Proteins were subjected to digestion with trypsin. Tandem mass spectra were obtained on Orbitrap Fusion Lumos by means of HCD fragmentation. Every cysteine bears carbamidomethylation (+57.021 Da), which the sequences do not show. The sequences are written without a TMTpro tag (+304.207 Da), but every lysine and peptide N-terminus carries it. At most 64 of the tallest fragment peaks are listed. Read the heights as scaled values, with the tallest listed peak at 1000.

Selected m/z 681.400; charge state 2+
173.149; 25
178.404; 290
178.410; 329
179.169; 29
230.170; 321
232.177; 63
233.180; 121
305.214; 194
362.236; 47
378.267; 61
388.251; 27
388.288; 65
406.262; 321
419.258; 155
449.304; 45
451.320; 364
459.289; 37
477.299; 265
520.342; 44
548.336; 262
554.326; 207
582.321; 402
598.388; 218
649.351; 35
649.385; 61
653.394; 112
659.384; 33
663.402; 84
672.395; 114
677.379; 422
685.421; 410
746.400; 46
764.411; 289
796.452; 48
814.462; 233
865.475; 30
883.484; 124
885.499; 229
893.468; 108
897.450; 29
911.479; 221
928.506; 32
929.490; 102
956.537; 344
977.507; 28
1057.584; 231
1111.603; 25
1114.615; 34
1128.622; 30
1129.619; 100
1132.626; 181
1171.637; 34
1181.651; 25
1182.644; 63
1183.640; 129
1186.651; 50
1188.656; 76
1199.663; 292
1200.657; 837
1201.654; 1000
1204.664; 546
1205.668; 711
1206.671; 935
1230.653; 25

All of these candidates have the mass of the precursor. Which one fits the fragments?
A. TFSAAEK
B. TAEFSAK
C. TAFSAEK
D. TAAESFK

The answer is D. The matched b and y ions number 4 for A, 6 for B, 6 for C and 12 for D.

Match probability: 99%
Fragment assignments:
677.379	b4
685.421	y3
451.320	y1
956.537	y6
406.262	b1
764.411	b5
477.299	b2
548.336	b3
814.462	y4
885.499	y5
911.479	b6
598.388	y2
305.214	tag ion
883.484	a6
672.395	prec-H2O 2+
893.468	b6-H2O
378.267	a1
649.385	a4
796.452	y4-H2O
746.400	b5-H2O
449.304	a2
520.342	a3
459.289	b2-H2O